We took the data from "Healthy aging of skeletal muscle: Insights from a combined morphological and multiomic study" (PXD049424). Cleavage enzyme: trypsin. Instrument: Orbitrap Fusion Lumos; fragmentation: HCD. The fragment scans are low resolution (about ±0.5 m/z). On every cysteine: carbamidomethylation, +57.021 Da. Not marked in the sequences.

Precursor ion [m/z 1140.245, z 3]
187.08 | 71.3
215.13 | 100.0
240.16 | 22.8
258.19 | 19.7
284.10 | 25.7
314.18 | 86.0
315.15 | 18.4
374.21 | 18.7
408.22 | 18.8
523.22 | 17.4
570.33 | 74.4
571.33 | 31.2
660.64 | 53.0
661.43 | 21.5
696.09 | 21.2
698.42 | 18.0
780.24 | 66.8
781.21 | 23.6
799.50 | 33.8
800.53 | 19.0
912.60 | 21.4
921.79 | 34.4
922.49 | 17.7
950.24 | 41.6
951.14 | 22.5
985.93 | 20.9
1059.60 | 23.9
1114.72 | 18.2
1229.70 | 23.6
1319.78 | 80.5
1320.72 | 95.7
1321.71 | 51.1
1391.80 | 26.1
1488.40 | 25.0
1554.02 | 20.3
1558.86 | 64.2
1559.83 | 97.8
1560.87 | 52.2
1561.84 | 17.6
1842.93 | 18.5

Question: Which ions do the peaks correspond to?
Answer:
y3: 374.21
y5: 570.33
y6: 698.42
y7: 799.50
y8: 912.60
y9: 1059.60
y11: 1319.78
y11^2: 660.64
y12^2: 696.09
y14: 1558.86
y17^2: 921.79
y18^2: 950.24
y19^2: 985.93
b2: 215.13
b3: 314.18
y2-17: 258.19
a2: 187.08
y14^2 or y22-18^3: 780.24
y5 M+1: 571.33
y7 M+1: 800.53

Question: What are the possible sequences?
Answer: DVVMTDTSLTEEQAGPGEPAAPYFITKPVVQK - 99%

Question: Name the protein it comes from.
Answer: Titin (TTN, Q8WZ42), residues 1061 to 1092.

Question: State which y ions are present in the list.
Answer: y3, y5, y6, y7, y8, y9, y11, y12, y14, y17, y18 and y19.